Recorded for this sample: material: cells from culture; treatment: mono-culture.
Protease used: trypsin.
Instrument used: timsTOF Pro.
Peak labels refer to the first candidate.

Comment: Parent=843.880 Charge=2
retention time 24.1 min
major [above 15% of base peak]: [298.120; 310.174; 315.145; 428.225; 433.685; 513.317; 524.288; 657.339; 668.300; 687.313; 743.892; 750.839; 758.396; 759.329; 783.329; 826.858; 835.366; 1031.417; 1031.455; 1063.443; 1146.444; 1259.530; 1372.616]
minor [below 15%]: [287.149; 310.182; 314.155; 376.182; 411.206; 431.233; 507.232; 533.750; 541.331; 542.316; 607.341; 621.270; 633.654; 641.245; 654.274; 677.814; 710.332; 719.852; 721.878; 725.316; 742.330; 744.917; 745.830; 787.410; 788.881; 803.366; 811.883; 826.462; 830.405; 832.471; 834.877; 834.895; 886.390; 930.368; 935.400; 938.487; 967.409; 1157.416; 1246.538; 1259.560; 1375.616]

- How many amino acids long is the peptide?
  Length: 13 residues.

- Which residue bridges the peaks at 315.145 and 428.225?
  Difference 113.080, in line with leucine or isoleucine (L/I) (residue mass 113.084).

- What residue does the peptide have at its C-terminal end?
  Lysine, K.

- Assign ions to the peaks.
  310.174 y2 +YK
668.300 y5 +GWD
783.329 y6 +N[Deamidated]
930.368 y7 +M[Oxidation]
1031.417 y8 +T
1146.444 y9 +D
1259.530 y10 +L
1372.616 y11 +I
750.839 y12++ +Q
315.145 b2 +WQ
428.225 b3 +I
621.270 y10-H2O++
677.814 y11-H2O++
742.330 y12-NH3++
298.120 b2-NH3
411.206 b3-NH3
524.288 b4-NH3
287.149 a2
811.883 precursor-CH4SO++
834.877 precursor-H2O++
835.366 precursor-NH3++

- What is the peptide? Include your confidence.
  1. WQILDTM[Oxidation]N[Deamidated]GWDYK (0.99)

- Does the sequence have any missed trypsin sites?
  No.

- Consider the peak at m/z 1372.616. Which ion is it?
  Identity of m/z 1372.616: y11 - the last 11 residues (ILDTMNGWDYK), charge 1+.

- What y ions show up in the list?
  y2, y5, y6, y7, y8, y9, y10, y11 and y12.

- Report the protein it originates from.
  mannan endo-1,6-alpha-mannosidase (C5L36_0B08180, A0A2U9R2M8, Pichia kudriavzevii), residues 238 to 250; the same sequence is also encoded elsewhere (other genes: 1).